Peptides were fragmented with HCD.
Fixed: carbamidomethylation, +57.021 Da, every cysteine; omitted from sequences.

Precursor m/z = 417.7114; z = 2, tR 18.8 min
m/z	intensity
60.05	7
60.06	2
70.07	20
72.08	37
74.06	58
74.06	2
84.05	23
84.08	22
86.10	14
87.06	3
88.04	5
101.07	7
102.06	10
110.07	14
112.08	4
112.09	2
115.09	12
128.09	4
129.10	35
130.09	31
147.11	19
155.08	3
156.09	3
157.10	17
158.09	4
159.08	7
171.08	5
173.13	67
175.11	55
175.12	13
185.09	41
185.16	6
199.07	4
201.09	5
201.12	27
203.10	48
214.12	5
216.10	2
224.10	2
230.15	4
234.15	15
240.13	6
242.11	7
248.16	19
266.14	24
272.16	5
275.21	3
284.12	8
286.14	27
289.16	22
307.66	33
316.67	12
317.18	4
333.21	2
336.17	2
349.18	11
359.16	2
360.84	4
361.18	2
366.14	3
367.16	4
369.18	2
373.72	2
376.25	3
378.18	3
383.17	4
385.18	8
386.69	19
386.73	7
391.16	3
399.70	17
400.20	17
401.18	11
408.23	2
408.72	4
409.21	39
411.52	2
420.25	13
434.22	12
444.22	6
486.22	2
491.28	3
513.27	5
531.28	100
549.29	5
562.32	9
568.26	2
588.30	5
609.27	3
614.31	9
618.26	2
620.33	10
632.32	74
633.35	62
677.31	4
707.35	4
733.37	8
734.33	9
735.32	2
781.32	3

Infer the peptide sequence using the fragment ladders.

With m/z 417.7114 and charge 2+, the precursor has a neutral mass of 833.408 Da.

Beginning at water plus a proton (19.018), read the y ions from the C-terminus:
y1 147.11: +128.09 = K
y2 248.16: +101.05 = T
y? 434.22: +186.06 = a mass that would fit W, or A + D, or E + G
y? 531.28: +97.06 = P
y? 632.32: +101.04 = T
y? 733.37: +101.05 = T
From the last y ion up to MH+: 101.05 = T

Partial sequence: TTTP[186.06 Da]TK.

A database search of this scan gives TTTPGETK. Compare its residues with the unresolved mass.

The gap of 186.06 is GE, calculated 186.064.
Calculated mass 833.413 Da; observed 833.408 Da.

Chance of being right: 90%
Peak identities:
147.11: y1
248.16: y2
434.22: y4
531.28: y5
266.14: y5(2+)
632.32: y6
316.67: y6(2+)
733.37: y7
203.10: b2
129.10: y1-H2O
130.09: y1-NH3
230.15: y2-H2O
513.27: y5-H2O
614.31: y6-H2O
307.66: y6-H2O(2+)
185.09: b2-H2O
286.14: b3-H2O
74.06: a1
175.11: a2
155.08: int. PG
284.12: int. PGE
70.07: P immonium
84.05: E-H2O immonium
84.08: K-NH3 immonium
102.06: E immonium